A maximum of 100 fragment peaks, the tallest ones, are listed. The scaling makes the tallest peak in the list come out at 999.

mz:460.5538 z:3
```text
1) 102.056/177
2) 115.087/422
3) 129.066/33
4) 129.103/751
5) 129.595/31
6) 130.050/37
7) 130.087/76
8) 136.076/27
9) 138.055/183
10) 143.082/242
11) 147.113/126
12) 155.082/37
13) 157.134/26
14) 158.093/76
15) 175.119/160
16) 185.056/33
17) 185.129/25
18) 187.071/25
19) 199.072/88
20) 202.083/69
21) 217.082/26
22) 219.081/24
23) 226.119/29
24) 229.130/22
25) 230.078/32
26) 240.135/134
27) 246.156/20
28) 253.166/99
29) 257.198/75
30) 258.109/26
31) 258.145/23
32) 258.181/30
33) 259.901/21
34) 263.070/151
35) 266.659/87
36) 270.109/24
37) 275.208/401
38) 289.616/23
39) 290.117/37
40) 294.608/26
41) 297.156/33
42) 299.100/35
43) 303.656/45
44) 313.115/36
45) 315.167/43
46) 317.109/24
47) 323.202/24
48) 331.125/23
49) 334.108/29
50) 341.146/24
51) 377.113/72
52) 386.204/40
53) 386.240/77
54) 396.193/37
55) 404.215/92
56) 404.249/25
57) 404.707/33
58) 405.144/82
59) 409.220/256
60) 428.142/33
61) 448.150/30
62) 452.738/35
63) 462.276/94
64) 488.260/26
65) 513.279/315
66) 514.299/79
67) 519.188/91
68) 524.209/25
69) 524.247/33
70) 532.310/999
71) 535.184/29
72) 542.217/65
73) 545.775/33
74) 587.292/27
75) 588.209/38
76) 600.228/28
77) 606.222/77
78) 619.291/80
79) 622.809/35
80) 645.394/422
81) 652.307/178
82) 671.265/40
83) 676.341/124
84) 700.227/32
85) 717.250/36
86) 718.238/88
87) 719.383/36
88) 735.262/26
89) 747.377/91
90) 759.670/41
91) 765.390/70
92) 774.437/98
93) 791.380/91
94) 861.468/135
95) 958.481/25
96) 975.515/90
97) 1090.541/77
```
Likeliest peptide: AAM[Oxidation]DNSEIAGEKK
P(correct): 99%
PTMs: oxidation on M3
Calculated mass: 1378.6398 Da
Mass error: -0.2 ppm
Matched intensity: 70%
Bond coverage: 10 of 12
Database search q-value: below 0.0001
Protein: MICOS complex subunit MIC60 (IMMT, Q16891)
Location: 258-270
Taxon: Homo sapiens
Neutral mass: 1378.640 Da
Labelled peaks:
ion	m/z
y5	532.310
y1-H2O	129.103
a2	115.087
y6	645.394
y2	275.208
b2	143.082
immonium E	102.056
internal-M[Oxidation]D	263.070
y8	861.468
y1	147.113
y7	774.437
b5	519.188
y9	975.515
b7-NH3	718.238
internal-SE-H2O	199.072
y5 2+	266.659
b4	405.144
y11 2+	619.291
y5-H2O	514.299
y3-H2O	386.240
y10	1090.541
b6	606.222
y1-NH3	130.087
y2-H2O	257.198
internal-M[Oxidation]DN	377.113
internal-NS	202.083
b6-CH4SO	542.217
internal-GEK	315.167
b7-CH4SO	671.265
internal-AGEK	386.204
b6-H2O	588.209
b3	290.117
internal-NSE-H2O	313.115
b7-H2O	717.250
internal-DNS-H2O	299.100
y10 2+	545.775
internal-GEK-H2O	297.156
internal-AG	129.066
internal-DN	230.078
y2-NH3 2+	129.595
internal-AM[Oxidation]DN	448.150
y2-NH3	258.181
b3-CH4SO	226.119
internal-AM[Oxidation]D	334.108
y11-CH4SO 2+	587.292
y9 2+	488.260
internal-SE	217.082
internal-AGE	258.109
b7	735.262
internal-IA-CO	157.134
internal-IA	185.129
internal-GE	187.071
y9-NH3	958.481
y3	404.249
y6 2+	323.202
b4-CH4SO	341.146
internal-DNS	317.109
internal-AM[Oxidation]	219.081
internal-NSE	331.125
y5-NH3 2+	258.145

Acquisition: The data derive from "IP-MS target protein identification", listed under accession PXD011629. Sample details: material: SDS-PAGE gel band of immunoprecipitate; treatment: immunoprecipitation with monoclonal antibody; extract: antibody pull-down, in-gel digest. The digest was prepared with trypsin. Acquired with HCD fragmentation.